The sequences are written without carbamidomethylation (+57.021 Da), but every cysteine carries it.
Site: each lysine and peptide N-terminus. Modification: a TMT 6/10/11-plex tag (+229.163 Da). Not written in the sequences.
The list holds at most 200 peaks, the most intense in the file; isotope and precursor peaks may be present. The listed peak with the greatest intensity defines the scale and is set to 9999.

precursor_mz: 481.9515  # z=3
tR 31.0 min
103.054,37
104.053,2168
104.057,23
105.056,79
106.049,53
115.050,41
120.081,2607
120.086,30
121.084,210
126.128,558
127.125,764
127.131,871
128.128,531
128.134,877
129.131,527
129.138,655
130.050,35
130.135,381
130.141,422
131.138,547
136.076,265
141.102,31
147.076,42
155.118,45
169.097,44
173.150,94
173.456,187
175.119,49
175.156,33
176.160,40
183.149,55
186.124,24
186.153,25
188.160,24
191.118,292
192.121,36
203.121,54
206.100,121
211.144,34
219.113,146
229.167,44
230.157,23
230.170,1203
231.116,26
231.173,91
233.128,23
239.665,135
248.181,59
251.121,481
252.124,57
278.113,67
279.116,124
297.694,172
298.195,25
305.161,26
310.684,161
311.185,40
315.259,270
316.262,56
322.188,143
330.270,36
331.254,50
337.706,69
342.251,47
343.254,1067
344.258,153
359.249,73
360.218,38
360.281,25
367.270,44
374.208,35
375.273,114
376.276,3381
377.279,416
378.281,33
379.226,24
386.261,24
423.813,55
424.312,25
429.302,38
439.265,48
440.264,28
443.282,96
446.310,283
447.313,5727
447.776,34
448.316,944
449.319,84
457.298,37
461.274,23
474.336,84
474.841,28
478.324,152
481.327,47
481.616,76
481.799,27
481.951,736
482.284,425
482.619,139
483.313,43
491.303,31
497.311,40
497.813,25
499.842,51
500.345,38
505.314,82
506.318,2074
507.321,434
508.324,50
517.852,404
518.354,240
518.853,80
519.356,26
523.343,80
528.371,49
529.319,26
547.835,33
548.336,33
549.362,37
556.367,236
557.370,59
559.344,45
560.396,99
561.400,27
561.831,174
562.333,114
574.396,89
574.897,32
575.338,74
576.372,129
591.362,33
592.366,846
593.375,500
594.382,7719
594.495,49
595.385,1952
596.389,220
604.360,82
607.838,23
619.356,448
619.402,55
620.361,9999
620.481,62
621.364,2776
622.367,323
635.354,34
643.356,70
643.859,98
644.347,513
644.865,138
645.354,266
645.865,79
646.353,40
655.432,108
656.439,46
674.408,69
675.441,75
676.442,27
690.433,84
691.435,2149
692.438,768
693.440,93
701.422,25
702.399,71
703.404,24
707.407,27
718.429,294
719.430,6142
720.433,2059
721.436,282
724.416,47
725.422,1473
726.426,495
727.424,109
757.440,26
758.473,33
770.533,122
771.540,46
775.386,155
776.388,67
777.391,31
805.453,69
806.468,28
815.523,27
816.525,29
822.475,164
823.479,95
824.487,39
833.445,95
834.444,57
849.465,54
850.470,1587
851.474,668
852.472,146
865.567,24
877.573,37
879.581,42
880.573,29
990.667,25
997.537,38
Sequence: LYNVMFAK
Assignment confidence: firm, 99%
Competing matches: n/a
Modifications: only the fixed ones
Elemental formula: C63[13C]8H112N12[15N]2O15S
Error: -2.4 ppm
Share of listed intensity explained: 89%
Bond coverage: 7 of 7
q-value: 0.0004
Source protein: A-kinase anchor protein 3 (AKAP3, O75969)
Protein's organism: Homo sapiens
Measured neutral mass: 1442.833 Da
Peaks accounted for:
mz,ion
376.276,y1
447.313,y2
594.382,y3
297.694,y3^2
725.422,y4
343.254,b1
506.318,b2
620.361,b3
719.430,b4
850.470,b5
997.537,b6
359.249,y1-NH3
429.302,y2-H2O
576.372,y3-H2O
707.407,y4-H2O
701.422,b4-H2O
702.399,b4-NH3
833.445,b5-NH3
315.259,a1
478.324,a2
592.366,a3
691.435,a4
822.475,a5
481.951,precursor^3
191.118,FA-CO internal
203.121,VM-CO internal
219.113,FA internal
231.116,VM internal
251.121,MF-CO internal
278.113,YN internal
279.116,MF internal
104.053,immonium M
120.081,immonium F
136.076,immonium Y
230.170,tag ion
126.128,reporter
127.125,reporter
127.131,reporter
128.128,reporter
128.134,reporter
129.131,reporter
129.138,reporter
130.135,reporter
130.141,reporter
131.138,reporter
105.056,immonium M iso1
121.084,immonium F iso1
192.121,FA-CO internal iso1
231.173,tag ion iso1
252.124,MF-CO internal iso1
298.195,y3^2 iso1
316.262,a1 iso1
344.258,b1 iso1
377.279,y1 iso1
378.281,y1 iso2
448.316,y2 iso1
449.319,y2 iso2
482.284,precursor^3 iso1
482.619,precursor^3 iso2
507.321,b2 iso1
508.324,b2 iso2
593.375,a3 iso1
595.385,y3 iso1
596.389,y3 iso2
621.364,b3 iso1
622.367,b3 iso2
692.438,a4 iso1
693.440,a4 iso2
703.404,b4-NH3 iso1
720.433,b4 iso1
721.436,b4 iso2
726.426,y4 iso1
727.424,y4 iso2
823.479,a5 iso1
824.487,a5 iso2
834.444,b5-NH3 iso1
851.474,b5 iso1
852.472,b5 iso2

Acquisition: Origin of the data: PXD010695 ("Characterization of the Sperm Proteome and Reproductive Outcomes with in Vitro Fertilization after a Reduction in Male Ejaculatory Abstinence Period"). The sample comes from Homo sapiens. Conditions of this sample: material: sperm from semen; clinical group: normal. Protease: trypsin. Instrument: Orbitrap Fusion (fragmentation by HCD).